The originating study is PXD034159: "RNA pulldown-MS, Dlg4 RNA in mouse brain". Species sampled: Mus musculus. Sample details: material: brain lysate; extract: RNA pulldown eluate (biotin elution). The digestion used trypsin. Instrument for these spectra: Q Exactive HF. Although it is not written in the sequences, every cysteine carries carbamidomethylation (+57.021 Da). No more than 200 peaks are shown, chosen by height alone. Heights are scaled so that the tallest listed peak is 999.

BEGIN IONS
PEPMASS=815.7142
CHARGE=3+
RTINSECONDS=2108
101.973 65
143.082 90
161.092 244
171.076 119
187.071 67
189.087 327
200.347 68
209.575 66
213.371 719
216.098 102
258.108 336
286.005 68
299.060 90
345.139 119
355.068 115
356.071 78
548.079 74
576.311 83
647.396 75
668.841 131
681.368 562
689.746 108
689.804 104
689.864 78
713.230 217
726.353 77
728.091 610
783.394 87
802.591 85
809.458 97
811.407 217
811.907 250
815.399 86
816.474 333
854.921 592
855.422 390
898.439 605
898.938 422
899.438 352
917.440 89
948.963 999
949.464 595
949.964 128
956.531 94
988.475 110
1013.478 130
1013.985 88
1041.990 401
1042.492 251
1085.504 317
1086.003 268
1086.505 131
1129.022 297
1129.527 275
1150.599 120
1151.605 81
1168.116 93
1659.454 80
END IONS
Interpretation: STSSGETSSGLDADGHFKPSPQPR
P(correct): 99%
Formula: C101H157N31O40 | Precursor error: +0.1 ppm | Matched intensity: 71% | Cleavages seen: 14 of 23 | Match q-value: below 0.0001 | Precursor neutral mass: 2444.121 Da | Residues the ladder does not order: S1-T2, G10-L11, A13-D14, G15-H16, P19-R24
Peaks accounted for:
161.092	a2+
171.076	b2-H2O+
187.071	internal GE
189.087	b2+
258.108	b3-H2O+
345.139	b4-H2O+
668.841	y12++
681.368	y6+
726.353	y13++
809.458	y7+
811.407	y15++
811.907	y15++ M+1
854.921	y16++
855.422	y16++ M+1
898.439	y17++
898.938	y17++ M+1
899.438	y17++ M+2
948.963	y18++
949.464	y18++ M+1
949.964	y18++ M+2
956.531	y8+
1013.478	y19++
1013.985	y19++ M+1
1041.990	y20++
1042.492	y20++ M+1
1085.504	y21++
1086.003	y21++ M+1
1086.505	y21++ M+2
1129.022	y22++
1129.527	y22++ M+1
1150.599	y10+
1151.605	y10+ M+1